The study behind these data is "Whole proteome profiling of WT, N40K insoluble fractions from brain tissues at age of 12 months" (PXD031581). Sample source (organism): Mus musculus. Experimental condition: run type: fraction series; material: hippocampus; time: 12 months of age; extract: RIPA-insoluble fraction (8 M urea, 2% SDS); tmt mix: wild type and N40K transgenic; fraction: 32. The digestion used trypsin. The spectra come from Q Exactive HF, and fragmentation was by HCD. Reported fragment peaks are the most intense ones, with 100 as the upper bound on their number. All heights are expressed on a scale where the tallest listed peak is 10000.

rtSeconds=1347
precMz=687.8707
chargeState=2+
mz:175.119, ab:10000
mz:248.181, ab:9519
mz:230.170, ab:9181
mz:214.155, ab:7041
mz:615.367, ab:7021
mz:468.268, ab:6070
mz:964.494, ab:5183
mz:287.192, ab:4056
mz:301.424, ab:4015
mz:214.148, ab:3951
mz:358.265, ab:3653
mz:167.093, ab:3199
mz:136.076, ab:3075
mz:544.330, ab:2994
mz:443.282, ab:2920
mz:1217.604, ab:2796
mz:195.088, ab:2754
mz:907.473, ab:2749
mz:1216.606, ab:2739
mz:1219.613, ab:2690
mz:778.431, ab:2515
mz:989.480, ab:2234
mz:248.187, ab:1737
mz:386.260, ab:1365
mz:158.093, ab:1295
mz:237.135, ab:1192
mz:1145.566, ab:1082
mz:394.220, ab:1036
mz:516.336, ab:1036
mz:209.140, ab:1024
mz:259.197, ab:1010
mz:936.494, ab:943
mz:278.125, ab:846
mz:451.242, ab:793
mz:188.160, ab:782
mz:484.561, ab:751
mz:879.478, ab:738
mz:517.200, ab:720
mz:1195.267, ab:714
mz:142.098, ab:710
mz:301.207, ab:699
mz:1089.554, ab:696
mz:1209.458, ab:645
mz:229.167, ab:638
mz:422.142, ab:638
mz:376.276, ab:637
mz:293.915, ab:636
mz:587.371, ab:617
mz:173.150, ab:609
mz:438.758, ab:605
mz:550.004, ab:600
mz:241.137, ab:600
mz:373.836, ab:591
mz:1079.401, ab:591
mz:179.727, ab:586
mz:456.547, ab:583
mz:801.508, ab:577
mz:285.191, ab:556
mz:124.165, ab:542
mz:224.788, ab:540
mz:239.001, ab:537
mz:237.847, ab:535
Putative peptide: [TMT6plex]-GVGTAYEGHVR (99%)
Elemental formula: C57[13C]4H96N17[15N]O18
Matched intensity: 60%
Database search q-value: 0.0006
Protein: Serine/threonine-protein kinase MRCK alpha (Cdc42bpa, Q3UU96)
Protein positions: 1067-1077
Residues whose order the peaks leave open: H9-V10
Annotated peaks: Imm-Y 136.076; y1-NH3 158.093; int GH-CO 167.093; y1 175.119; int GH 195.088; int HV-CO 209.140; tag ion 230.170; int HV 237.135; a1 259.197; b1 287.192; a2 358.265; b2 386.260; y3-NH3 394.220; b3 443.282; y4-NH3 451.242; y4 468.268; a4 516.336; b4 544.330; a5 587.371; b5 615.367; b6 778.431; a7 879.478; b7 907.473; a8 936.494; b8 964.494; y9 989.480